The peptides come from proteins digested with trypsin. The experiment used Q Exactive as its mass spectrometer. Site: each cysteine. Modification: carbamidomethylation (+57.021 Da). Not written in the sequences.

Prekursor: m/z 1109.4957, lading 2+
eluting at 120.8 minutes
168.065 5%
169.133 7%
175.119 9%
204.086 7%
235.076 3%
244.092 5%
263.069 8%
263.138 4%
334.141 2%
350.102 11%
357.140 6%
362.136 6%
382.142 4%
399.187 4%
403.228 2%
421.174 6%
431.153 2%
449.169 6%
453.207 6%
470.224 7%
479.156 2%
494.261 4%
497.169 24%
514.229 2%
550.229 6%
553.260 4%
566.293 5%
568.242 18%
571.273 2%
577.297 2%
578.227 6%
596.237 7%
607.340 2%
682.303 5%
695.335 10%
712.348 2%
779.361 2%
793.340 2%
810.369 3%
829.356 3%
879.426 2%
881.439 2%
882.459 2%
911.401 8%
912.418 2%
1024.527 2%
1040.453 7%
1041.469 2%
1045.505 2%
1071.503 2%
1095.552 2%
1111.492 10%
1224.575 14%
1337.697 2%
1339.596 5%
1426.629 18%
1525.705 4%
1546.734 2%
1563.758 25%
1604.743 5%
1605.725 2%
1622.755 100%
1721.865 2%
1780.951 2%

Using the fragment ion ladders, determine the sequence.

Precursor at m/z 1109.4957 and 2+, hence neutral mass 2216.977 Da.

Starting from water plus a proton (19.018), the y series reads from the C-terminus:
y1 175.119: +156.101 = R
y3 453.207: +278.088 = tentatively D + Y, or M + M(+15.99), order unknown
y4 566.293: +113.086 = L/I
y5 695.335: +129.042 = E
y6 810.369: +115.034 = D
y7 911.401: +101.032 = T
y8 1040.453: +129.052 = E
y9 1111.492: +71.039 = A
y10 1224.575: +113.083 = L/I
y11 1339.596: +115.021 = D
y12 1426.629: +87.033 = S
y13 1525.705: +99.076 = V
y14 1622.755: +97.050 = P
Interval from the last y ion to the full peptide (MH+): 595.23 = a gap, not read here

b ladder, starting at 1.007 for a proton, read from the N-terminus:
b? 382.142: +381.135 = a gap, not read here
b? 497.169: +115.027 = D
b? 596.237: +99.068 = V

From these steps alone: [381.135]DVPVSDLAETDEL[278.088]R. L stands for leucine or isoleucine, which have the same mass.

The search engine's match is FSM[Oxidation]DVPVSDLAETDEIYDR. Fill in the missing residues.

381.135: FSM[Oxidation], 381.136 by calculation
278.088: YD, 278.090 by calculation
Calculated mass 2216.978 Da; observed 2216.977 Da.

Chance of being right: 99%
Annotated peaks:
m/z 175.119: y1
m/z 453.207: y3
m/z 566.293: y4
m/z 695.335: y5
m/z 810.369: y6
m/z 911.401: y7
m/z 1040.453: y8
m/z 1111.492: y9
m/z 1224.575: y10
m/z 1339.596: y11
m/z 1426.629: y12
m/z 1525.705: y13
m/z 1622.755: y14
m/z 382.142: b3
m/z 497.169: b4
m/z 596.237: b5
m/z 793.340: y6-NH3
m/z 1604.743: y14-H2O
m/z 1605.725: y14-NH3
m/z 479.156: b4-H2O
m/z 578.227: b5-H2O
m/z 568.242: a5
m/z 235.076: internal SM[Oxidation]
m/z 263.069: internal M[Oxidation]D
m/z 350.102: internal SM[Oxidation]D
m/z 362.136: internal M[Oxidation]DV
m/z 399.187: internal PVSD
m/z 449.169: internal SM[Oxidation]DV